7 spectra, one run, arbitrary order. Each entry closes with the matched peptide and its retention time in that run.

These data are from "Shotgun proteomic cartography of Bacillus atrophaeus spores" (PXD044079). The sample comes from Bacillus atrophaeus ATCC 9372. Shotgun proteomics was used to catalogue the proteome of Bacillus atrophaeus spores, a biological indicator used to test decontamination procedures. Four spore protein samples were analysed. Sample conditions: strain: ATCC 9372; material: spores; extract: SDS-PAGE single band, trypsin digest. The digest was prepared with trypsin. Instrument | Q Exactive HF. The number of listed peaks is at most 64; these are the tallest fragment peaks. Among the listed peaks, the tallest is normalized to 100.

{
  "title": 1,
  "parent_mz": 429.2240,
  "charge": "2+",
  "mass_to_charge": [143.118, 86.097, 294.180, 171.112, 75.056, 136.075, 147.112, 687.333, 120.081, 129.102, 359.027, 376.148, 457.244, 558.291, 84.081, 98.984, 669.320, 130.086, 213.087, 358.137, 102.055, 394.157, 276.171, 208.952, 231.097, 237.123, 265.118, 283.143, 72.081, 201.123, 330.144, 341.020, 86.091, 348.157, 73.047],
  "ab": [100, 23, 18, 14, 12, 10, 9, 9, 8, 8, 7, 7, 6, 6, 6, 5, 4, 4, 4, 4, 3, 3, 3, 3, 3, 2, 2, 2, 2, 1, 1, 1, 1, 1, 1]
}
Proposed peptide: GIETYFK
Certainty: 0.99
Explained peaks: 84.081: imm(K-NH3), 86.097: imm(L/I), 102.055: imm(E), 120.081: imm(F), 129.102: y1-H2O, 130.086: y1-NH3, 136.075: imm(Y), 143.118: a2, 147.112: y1, 171.112: b2, 213.087: int(ET-H2O), 231.097: int(ET), 237.123: int(TY-CO), 265.118: int(TY), 276.171: y2-H2O, 294.180: y2, 376.148: int(ETY-H2O), 394.157: int(ETY), 457.244: y3, 558.291: y4, 669.320: y5-H2O, 687.333: y5
Elution time: 70.9 minutes

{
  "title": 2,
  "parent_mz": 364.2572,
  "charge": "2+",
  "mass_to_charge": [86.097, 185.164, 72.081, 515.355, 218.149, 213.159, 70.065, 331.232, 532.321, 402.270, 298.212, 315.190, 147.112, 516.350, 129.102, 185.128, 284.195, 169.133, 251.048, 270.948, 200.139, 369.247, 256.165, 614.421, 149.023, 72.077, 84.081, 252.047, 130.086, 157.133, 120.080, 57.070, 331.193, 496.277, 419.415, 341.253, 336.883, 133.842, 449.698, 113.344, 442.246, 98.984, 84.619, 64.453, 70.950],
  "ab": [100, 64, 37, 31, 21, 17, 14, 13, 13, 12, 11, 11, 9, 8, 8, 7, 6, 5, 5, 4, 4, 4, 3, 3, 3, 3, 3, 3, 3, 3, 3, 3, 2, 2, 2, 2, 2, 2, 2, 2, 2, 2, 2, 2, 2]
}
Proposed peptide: LVLAIAK
Certainty: 0.99
Explained peaks: 72.081: imm(V), 84.081: imm(K-NH3), 86.097: imm(L/I), 129.102: y1-H2O, 130.086: y1-NH3, 147.112: y1, 157.133: int(LA-CO), 185.128: int(LA), 185.164: a2, 200.139: y2-H2O, 213.159: b2, 218.149: y2, 256.165: int(AIA), 284.195: int(VLA), 298.212: int(LAI), 331.232: y3, 369.247: int(LAIA), 402.270: y4, 515.355: y5, 614.421: y6
Elution time: 66.6 minutes

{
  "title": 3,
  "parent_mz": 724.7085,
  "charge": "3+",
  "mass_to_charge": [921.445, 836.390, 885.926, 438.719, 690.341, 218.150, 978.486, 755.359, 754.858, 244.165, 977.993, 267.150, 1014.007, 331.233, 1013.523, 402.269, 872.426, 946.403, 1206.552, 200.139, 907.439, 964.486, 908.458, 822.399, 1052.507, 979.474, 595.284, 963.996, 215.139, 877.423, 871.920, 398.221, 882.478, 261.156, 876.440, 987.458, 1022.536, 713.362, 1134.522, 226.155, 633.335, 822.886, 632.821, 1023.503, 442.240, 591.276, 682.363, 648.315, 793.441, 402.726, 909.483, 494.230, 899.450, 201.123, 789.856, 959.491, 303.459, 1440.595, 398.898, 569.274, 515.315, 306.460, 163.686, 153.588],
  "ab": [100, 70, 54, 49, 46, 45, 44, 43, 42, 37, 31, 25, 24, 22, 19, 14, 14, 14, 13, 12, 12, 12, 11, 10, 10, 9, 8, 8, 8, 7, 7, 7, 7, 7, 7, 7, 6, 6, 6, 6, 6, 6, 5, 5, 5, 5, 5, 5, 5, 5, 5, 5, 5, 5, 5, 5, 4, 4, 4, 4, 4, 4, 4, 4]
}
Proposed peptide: VRGERYDQFIDEYVALAK
Certainty: 0.99
Explained peaks: 200.139: y2-H2O, 201.123: y2-NH3, 218.150: y2, 331.233: y3, 402.269: y4, 438.719: b7²⁺, 442.240: b4, 494.230: b8-NH3²⁺, 632.821: b10²⁺, 690.341: b11²⁺, 754.858: b12²⁺, 755.359: b12²⁺ M+1, 793.441: y7, 836.390: b13²⁺, 876.440: b7, 877.423: b14-NH3²⁺, 885.926: b14²⁺, 908.458: y8, 921.445: b15²⁺, 977.993: b16²⁺, 978.486: b16²⁺ M+1, 987.458: b8-NH3, 1013.523: b17²⁺, 1134.522: b9-NH3
Elution time: 99.5 minutes

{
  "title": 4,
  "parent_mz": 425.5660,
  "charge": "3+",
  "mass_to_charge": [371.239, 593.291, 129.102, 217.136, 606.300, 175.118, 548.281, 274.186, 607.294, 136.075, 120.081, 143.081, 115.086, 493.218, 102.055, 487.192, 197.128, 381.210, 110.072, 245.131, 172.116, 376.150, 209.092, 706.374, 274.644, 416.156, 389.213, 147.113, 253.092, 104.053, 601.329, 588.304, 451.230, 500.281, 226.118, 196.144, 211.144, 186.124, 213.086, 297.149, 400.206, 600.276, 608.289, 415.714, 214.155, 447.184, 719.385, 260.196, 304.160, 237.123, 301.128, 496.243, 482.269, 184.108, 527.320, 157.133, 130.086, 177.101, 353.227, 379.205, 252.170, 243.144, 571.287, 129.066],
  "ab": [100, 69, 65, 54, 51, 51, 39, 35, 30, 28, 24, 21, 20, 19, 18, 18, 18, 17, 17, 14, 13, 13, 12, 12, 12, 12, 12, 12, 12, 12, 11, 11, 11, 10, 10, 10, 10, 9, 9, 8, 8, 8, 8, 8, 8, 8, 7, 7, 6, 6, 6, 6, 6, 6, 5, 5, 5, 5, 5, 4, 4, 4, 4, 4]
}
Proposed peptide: NKLGFNTEPVR
Certainty: 0.99
Explained peaks: 102.055: imm(E), 120.081: imm(F), 175.118: y1, 186.124: y3²⁺, 226.118: b2-NH3, 243.144: b2, 274.186: y2, 353.227: y3-H2O, 371.239: y3, 379.205: b7-H2O²⁺, 451.230: y8-H2O²⁺, 482.269: y4-H2O, 500.281: y4, 601.329: y5
Elution time: 45.9 minutes

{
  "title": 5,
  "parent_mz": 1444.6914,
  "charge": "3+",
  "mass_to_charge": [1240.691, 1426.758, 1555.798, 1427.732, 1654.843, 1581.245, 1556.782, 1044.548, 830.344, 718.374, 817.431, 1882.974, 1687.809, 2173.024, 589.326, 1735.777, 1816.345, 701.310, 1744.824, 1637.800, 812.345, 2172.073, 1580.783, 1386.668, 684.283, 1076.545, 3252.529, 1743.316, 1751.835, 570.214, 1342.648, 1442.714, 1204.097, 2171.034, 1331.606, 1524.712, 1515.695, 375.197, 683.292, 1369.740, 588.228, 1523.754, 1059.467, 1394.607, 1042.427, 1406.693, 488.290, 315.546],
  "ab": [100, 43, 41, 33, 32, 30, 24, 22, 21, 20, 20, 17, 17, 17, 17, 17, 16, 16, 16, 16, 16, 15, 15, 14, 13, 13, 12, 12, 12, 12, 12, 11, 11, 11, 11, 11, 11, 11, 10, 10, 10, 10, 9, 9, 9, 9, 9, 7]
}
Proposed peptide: AGQTDDLEQTINYAELYHVC(cam)QDIVEGEPVNLVETLAER
Certainty: 0.99
Explained peaks: 375.197: y3, 488.290: y4, 570.214: b6-H2O, 588.228: b6, 589.326: y5, 683.292: b7-H2O, 684.283: b7-NH3, 701.310: b7, 718.374: y6, 812.345: b8-H2O, 817.431: y7, 830.344: b8, 1042.427: b10-NH3, 1044.548: y9, 1059.467: b10, 1204.097: y21²⁺, 1240.691: y11, 1369.740: y12, 1406.693: y24²⁺, 1426.758: y13, 1523.754: y26²⁺, 1555.798: y14, 1580.783: y27²⁺, 1654.843: y15, 1687.809: y29²⁺, 1743.316: y30-NH3²⁺, 1744.824: b16-H2O, 1751.835: y30²⁺, 1882.974: y17, 2171.034: y19
Elution time: 122.5 minutes

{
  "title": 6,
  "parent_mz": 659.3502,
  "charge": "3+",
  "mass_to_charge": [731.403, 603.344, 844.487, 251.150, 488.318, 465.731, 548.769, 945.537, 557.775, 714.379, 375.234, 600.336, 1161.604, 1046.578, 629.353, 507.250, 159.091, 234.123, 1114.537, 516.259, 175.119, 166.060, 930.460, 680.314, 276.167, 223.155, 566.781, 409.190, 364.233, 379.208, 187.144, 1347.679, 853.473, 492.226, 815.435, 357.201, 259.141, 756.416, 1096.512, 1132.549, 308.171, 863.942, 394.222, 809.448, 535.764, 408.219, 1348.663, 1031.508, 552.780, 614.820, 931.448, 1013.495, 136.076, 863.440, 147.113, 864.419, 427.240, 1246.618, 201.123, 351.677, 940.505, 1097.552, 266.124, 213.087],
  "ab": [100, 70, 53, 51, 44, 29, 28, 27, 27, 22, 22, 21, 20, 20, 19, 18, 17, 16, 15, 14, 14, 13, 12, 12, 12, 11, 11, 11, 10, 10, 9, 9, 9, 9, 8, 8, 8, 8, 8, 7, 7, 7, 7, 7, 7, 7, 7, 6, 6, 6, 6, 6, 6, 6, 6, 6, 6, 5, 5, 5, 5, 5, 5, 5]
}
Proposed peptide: LHLGHAWDTTLQDIVTR
Certainty: 0.99
Explained peaks: 159.091: imm(W), 175.119: y1, 201.123: int(VT), 223.155: a2, 251.150: b2, 259.141: y2-NH3, 266.124: int(GHA), 276.167: y2, 308.171: int(HLG), 357.201: y6-H2O²⁺, 364.233: b3, 375.234: y3, 379.208: int(LGHA), 408.219: b7²⁺, 465.731: b8²⁺, 488.318: y4, 507.250: b9-H2O²⁺, 516.259: b9²⁺, 557.775: b10-H2O²⁺, 566.781: b10²⁺, 603.344: y5, 629.353: b6, 714.379: y6-NH3, 731.403: y6, 815.435: b7, 844.487: y7, 863.440: y15²⁺, 863.942: y15²⁺ M+1, 930.460: b8, 945.537: y8, 1013.495: b9-H2O, 1031.508: b9, 1046.578: y9, 1114.537: b10-H2O, 1132.549: b10, 1161.604: y10, 1347.679: y11
Elution time: 97.2 minutes

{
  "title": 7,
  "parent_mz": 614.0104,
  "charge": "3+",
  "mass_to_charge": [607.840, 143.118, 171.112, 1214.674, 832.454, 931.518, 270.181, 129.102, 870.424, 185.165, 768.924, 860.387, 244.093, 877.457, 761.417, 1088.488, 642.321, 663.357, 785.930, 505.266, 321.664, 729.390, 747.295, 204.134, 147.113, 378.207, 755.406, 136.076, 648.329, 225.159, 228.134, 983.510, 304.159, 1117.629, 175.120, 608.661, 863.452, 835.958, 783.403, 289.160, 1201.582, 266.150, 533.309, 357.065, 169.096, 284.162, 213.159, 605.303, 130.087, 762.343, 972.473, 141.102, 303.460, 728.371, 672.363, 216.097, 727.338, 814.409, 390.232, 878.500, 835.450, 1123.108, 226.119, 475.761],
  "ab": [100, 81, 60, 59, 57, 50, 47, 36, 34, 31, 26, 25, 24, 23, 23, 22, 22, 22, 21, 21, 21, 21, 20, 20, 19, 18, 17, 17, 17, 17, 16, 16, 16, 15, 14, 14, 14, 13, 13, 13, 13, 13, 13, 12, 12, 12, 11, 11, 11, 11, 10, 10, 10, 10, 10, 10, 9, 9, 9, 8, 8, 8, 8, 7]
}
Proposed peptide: GIVLNEPSVVALDKNSGK
Certainty: 0.99
Explained peaks: 129.102: y1-H2O, 130.087: y1-NH3, 143.118: a2, 147.113: y1, 171.112: b2, 185.165: int(IV-CO), 204.134: y2, 213.159: int(IV), 216.097: int(NE-CO), 228.134: int(LN), 244.093: int(NE), 266.150: int(PSV-H2O), 270.181: b3, 284.162: int(PSV), 533.309: y5, 607.840: y12²⁺, 648.329: y6, 663.357: y13-H2O²⁺, 672.363: y13²⁺, 729.390: y14²⁺, 761.417: y7, 785.930: y15²⁺, 832.454: y8, 835.450: y16²⁺, 835.958: y16²⁺ M+1, 931.518: y9, 1117.629: y11, 1214.674: y12
Apparently also in the isolation window: KDMQDELLDLHDSVGK, 3+, precursor 614.97. Ions: 390.232: y4, 642.321: y6, 747.295: b6, 755.406: y7, 860.387: b7, 983.510: y9, 1088.488: b9, 1201.582: b10
Elution time: 79.2 minutes